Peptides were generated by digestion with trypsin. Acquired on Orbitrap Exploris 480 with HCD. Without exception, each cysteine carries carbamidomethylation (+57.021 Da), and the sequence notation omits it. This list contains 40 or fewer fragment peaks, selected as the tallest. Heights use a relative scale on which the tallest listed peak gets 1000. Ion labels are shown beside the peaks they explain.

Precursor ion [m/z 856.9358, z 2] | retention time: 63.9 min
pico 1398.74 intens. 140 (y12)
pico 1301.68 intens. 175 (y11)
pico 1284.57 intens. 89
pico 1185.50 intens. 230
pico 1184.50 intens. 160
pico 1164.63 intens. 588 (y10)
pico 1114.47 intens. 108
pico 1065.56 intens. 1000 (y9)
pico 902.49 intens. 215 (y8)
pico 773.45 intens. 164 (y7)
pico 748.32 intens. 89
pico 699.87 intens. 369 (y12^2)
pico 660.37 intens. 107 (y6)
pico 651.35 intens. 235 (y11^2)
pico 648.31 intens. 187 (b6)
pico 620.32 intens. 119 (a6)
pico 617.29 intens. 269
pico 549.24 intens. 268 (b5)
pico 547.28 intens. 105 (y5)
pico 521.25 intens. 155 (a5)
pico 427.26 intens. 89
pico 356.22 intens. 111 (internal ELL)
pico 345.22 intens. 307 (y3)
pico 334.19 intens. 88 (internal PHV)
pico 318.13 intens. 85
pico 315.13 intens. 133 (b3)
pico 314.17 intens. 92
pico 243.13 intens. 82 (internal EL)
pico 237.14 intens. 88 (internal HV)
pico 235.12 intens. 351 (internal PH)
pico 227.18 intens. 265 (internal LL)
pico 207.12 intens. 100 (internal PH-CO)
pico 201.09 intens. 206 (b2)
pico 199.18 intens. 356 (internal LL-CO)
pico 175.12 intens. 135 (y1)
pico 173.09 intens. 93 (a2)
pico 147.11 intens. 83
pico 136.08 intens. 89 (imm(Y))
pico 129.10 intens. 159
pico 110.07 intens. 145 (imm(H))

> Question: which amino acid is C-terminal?
Residue: arginine (R).

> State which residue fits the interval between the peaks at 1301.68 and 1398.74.
With a residue mass of 97.05, proline (P) matches the gap of 97.06.

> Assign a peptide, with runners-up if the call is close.
AENPHVYELLSDLGR
Confidence: firm, 99%

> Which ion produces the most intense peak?
The signal at m/z 1065.56 corresponds to y9, namely the last 9 residues (YELLSDLGR), charge 1+.

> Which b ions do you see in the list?
b2, b3, b5 and b6.

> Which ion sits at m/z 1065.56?
m/z 1065.56 is assigned as y9, that is, the last 9 residues (YELLSDLGR), charge 1+.

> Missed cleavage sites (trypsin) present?
Missed sites: 0.